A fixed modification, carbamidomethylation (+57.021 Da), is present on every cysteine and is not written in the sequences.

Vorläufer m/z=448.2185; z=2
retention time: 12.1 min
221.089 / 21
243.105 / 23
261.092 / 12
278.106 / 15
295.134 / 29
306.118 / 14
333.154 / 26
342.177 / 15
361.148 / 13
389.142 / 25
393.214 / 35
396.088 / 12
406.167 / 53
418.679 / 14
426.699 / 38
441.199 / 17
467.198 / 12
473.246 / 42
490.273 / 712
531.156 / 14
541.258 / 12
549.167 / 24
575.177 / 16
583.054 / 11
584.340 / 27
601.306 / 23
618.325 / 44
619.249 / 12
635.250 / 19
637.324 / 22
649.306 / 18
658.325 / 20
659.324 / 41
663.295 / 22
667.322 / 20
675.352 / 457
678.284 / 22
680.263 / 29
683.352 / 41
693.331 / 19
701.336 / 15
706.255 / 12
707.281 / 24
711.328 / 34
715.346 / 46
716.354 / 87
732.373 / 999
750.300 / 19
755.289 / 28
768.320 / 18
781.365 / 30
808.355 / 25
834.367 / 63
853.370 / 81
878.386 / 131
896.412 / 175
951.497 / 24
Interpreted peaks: 732.373 [y7], 490.273 [y4], 675.352 [y6], 406.167 [b4], 715.346 [y7-NH3], 618.325 [y5], 473.246 [y4-NH3], 393.214 [y3], 389.142 [b4-NH3], 601.306 [y5-NH3], 243.105 [int GGQ], 221.089 [b2], 658.325 [y6-NH3], 278.106 [b3]
Peptide: YGGQPFAR (very strong, 99%)
Modifications: none; Molecular formula: C41H58N12O11; Share of listed intensity explained: 65%; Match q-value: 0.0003; From protein: Mitochondrial carrier protein (PDIGIT_LOCUS6697, A0A9W4XIX9); Order not shown by the fragments: F6-R8

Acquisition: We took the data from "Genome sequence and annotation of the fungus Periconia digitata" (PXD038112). Source species: Periconia digitata. Sample conditions: strain: Y3 (CNCM I-4278); material: mycelium. Protease: trypsin. Measured on timsTOF Pro.